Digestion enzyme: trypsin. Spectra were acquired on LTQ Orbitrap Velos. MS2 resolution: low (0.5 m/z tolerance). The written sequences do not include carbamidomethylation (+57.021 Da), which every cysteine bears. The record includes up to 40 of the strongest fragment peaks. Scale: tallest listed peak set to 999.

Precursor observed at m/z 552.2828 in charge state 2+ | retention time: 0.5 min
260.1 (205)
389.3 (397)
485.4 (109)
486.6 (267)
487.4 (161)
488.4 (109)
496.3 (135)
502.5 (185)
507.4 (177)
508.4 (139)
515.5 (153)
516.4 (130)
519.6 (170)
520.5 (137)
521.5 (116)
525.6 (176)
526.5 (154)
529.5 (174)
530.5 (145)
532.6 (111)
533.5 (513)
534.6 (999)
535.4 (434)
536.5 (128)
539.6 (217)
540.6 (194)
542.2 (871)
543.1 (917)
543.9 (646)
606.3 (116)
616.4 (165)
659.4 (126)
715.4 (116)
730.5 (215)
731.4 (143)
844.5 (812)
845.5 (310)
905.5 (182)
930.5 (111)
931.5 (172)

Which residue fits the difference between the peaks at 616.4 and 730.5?
Subtraction gives 114.1, which matches the residue mass of asparagine (N) (114.0).

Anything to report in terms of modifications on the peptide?
No modifications to list.

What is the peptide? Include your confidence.
MQNNNITIR (confidence 0.99)

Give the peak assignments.
543.1 = precursor-H2O^2, 844.5 = y7, 389.3 = y3, 845.5 = y7 iso1, 730.5 = y6, 260.1 = b2, 502.5 = y4, 616.4 = y5, 715.4 = b6

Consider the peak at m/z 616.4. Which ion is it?
Peak at m/z 616.4, assigned y5: the last 5 residues (NITIR), charge 1+.

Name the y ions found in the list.
y3, y4, y5, y6 and y7.

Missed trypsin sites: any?
None.

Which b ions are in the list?
b2 and b6.